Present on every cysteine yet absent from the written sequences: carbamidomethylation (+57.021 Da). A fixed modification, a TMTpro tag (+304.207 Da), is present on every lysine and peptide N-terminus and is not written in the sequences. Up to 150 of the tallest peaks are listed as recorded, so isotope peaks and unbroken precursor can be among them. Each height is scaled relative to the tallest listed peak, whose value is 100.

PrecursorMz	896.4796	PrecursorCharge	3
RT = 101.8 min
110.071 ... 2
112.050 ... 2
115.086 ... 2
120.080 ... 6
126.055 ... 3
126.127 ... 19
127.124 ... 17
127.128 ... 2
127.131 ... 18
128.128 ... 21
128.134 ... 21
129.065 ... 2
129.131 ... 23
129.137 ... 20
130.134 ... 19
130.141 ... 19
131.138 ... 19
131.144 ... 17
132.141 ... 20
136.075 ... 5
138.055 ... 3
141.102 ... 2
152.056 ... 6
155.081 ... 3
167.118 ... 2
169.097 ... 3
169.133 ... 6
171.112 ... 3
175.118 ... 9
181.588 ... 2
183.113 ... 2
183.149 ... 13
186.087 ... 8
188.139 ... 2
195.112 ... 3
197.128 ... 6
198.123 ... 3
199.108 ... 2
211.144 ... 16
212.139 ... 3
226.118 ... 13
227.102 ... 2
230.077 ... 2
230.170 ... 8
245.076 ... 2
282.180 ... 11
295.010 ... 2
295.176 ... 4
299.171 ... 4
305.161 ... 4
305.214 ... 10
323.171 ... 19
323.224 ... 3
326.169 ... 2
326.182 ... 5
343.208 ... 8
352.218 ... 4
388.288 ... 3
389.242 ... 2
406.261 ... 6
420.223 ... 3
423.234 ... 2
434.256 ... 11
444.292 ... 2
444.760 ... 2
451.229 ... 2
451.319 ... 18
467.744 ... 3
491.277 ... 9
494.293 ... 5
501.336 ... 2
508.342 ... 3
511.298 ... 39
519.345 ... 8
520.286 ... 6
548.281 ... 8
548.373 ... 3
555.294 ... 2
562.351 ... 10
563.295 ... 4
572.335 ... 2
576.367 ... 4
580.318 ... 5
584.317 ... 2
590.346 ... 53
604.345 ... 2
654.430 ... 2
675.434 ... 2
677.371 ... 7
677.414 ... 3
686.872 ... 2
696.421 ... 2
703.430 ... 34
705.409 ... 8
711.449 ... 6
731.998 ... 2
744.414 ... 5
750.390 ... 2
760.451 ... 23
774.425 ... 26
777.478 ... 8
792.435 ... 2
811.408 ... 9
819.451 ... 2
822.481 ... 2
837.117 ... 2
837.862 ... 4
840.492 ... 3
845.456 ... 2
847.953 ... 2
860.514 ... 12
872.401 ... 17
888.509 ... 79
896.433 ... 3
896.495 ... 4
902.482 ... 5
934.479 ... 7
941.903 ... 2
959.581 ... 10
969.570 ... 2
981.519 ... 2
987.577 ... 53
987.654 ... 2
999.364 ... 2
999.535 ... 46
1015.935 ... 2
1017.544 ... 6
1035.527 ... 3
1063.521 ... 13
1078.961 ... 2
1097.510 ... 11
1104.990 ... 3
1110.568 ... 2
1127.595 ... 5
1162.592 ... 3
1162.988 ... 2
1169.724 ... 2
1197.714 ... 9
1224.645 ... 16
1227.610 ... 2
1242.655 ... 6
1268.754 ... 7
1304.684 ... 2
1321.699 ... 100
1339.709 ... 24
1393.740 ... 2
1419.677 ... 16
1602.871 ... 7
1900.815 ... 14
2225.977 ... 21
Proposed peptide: EGVLGQVPLAPPQPGAPPS[Phospho]PAPAR
P(correct): 99%
Calculated mass: 2686.4168 Da
Precursor mass error: +0.0 ppm
Matched intensity: 75%
Bonds covered: 14 of 23
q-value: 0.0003
Protein match: Protein PRRC2A (Prrc2a, Q7TSC1)
Location: 1127-1150
Organism: Mus musculus
Measured neutral mass: 2686.417 Da
Residues the ladder does not order: P8-L9, P11-Q13, P14-A16, P17-S19, P20-A21, P22-A23
What each peak is:
m/z 175.118: y1
m/z 343.208: y3
m/z 511.298: y5
m/z 872.401: y8
m/z 1097.510: y11
m/z 1419.677: y14
m/z 1127.595: y23(2+)
m/z 434.256: b1
m/z 491.277: b2
m/z 590.346: b3
m/z 703.430: b4
m/z 760.451: b5
m/z 888.509: b6
m/z 987.577: b7
m/z 1197.714: b9
m/z 1268.754: b10
m/z 326.182: y3-17
m/z 580.318: y6-98
m/z 677.371: y7-98
m/z 774.425: y8-98
m/z 845.456: y9-98
m/z 423.234: y9-98(2+)
m/z 902.482: y10-98
m/z 999.535: y11-98
m/z 1224.645: y13-98
m/z 1321.699: y14-98
m/z 1602.871: y17-98
m/z 572.335: b3-18
m/z 969.570: b7-18
m/z 406.261: a1
m/z 562.351: a3
m/z 675.434: a4
m/z 860.514: a6
m/z 959.581: a7
m/z 1169.724: a9
m/z 129.065: int GA
m/z 141.102: int AP-28
m/z 155.081: int PG
m/z 167.118: int PP-28
m/z 169.097: int AP
m/z 169.133: int VP-28
m/z 171.112: int LG
m/z 183.149: int PL-28
m/z 186.087: int GQ
m/z 195.112: int PP
m/z 197.128: int VP
m/z 198.123: int PQ-28
m/z 211.144: int PL
m/z 226.118: int PQ
m/z 282.180: int PLA
m/z 299.171: int LGQ
m/z 323.171: int PPQ
m/z 420.223: int PPQP
m/z 451.229: int PQPGA
m/z 548.281: int PPQPGA
m/z 604.345: int PLAPPQ
m/z 305.214: tag ion
m/z 126.127: reporter ion
m/z 127.124: reporter ion
m/z 127.128: reporter ion
m/z 127.131: reporter ion
m/z 128.128: reporter ion
m/z 128.134: reporter ion
m/z 129.131: reporter ion
m/z 129.137: reporter ion
m/z 130.134: reporter ion
m/z 130.141: reporter ion
m/z 131.138: reporter ion
m/z 131.144: reporter ion
m/z 132.141: reporter ion

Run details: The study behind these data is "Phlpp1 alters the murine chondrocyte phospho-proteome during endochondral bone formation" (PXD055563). This one is from Mus musculus. The sample: material: chondrocytes; extract: phosphopeptide enriched (Fe-NTA); fraction: 02. Peptides were generated by digestion with trypsin. Analysis was carried out on Orbitrap Fusion Lumos.